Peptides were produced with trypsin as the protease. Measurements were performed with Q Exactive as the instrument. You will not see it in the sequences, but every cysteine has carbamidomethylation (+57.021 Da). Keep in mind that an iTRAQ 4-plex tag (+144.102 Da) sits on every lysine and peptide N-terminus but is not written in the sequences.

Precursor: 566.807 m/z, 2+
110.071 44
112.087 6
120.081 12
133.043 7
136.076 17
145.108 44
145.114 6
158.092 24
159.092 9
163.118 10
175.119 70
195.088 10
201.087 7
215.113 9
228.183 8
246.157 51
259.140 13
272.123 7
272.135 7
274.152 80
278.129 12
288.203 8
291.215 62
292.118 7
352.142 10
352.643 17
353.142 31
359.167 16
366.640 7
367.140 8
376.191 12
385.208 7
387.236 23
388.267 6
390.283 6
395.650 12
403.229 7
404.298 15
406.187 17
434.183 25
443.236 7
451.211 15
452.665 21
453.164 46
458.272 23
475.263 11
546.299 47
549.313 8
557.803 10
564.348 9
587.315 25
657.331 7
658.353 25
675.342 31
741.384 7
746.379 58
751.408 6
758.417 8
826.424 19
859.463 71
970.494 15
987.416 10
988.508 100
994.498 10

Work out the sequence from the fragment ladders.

The 2+ precursor at m/z 566.807 corresponds to a neutral mass of 1131.599 Da.

y series (read from the C-terminus; start 19.018, water plus a proton):
y1 175.119: +156.101 = R
y 376.191: +201.072 = a gap consistent with N + S
y 475.263: +99.072 = V
y 546.299: +71.036 = A
y 675.342: +129.043 = E
y 746.379: +71.037 = A
y 859.463: +113.084 = L/I
From the last y ion to the whole peptide (MH+): 273.14 = E with the terminal +144.10

b ions read from the N-terminal end; the starting point is a proton (1.007):
b1 274.152: +273.145 = E with the terminal +144.10
b2 387.236: +113.084 = L/I
b3 458.272: +71.036 = A
b4 587.315: +129.043 = E
b5 658.353: +71.038 = A

What the steps support is ELAEAV<201.072>R; they leave the rest open. Mass does not tell L from I, so L stands for either.

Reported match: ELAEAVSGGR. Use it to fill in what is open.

SGG accounts for the 201.072 gap (calc. 201.075).
Whole peptide: calculated 1131.601 Da, measured 1131.599.

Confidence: confident
Assigned peaks: 274.152 [b1] | 859.463 [y9] | 175.119 [y1] | 746.379 [y8] | 246.157 [a1] | 546.299 [y6] | 145.108 [tag ion] | 675.342 [y7] | 587.315 [b4] | 658.353 [b5] | 158.092 [y1-NH3] | 458.272 [b3] | 387.236 [b2] | 359.167 [y4-NH3] | 376.191 [y4] | 475.263 [y5] | 557.803 [prec-H2O 2+] | 215.113 [y2-NH3] | 272.123 [internal-AEA] | 201.087 [internal-AE] | 385.208 [internal-LAEA] | 657.331 [y7-H2O] | 272.135 [y3-NH3] | 112.087 [imm R-NH3]